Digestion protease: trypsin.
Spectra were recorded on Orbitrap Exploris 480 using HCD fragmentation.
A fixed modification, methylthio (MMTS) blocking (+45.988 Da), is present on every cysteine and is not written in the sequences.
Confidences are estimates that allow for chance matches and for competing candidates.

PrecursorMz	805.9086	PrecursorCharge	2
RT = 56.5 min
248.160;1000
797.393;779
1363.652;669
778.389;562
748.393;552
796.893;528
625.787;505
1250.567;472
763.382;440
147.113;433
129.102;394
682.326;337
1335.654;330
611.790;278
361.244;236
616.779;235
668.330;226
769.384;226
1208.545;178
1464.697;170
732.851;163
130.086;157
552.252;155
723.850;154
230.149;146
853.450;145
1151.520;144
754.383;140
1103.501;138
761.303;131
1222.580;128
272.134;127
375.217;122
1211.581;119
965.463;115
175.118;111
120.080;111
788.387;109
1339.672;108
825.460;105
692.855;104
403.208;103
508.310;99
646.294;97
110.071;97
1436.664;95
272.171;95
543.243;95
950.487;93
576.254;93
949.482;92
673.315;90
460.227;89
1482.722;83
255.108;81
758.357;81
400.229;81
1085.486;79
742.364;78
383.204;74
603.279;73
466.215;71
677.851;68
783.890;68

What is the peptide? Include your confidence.
DRKPEQVCTFITK, 99%

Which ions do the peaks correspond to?
248.160 = y2, 797.393 = precursor-NH3++, 1363.652 = b11, 748.393 = y12++, 796.893 = precursor-H2O++, 625.787 = b10++, 1250.567 = b10, 147.113 = y1, 129.102 = y1-H2O, 682.326 = b11++, 1335.654 = a11, 361.244 = y3, 616.779 = b10-H2O++, 1464.697 = b12, 732.851 = b12++, 130.086 = y1-NH3, 552.252 = b9++, 723.850 = b12-H2O++, 230.149 = y2-H2O, 853.450 = b7, 754.383 = b6, 1103.501 = b9, 272.134 = b2, 1211.581 = y10, 120.080 = imm. F, 1339.672 = y11, 825.460 = a7, 508.310 = y4, 543.243 = b9-H2O++, 255.108 = b2-NH3, 758.357 = y6, 400.229 = b3, 1085.486 = b9-H2O, 383.204 = b3-NH3

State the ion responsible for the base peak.
The m/z 248.160 peak is y2, meaning the last 2 residues (TK), charge 1+.

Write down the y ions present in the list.
y1, y2, y3, y4, y6, y10, y11 and y12.

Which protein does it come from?
Dipeptidyl peptidase 4 (Dpp4, P14740), residues 388 to 400.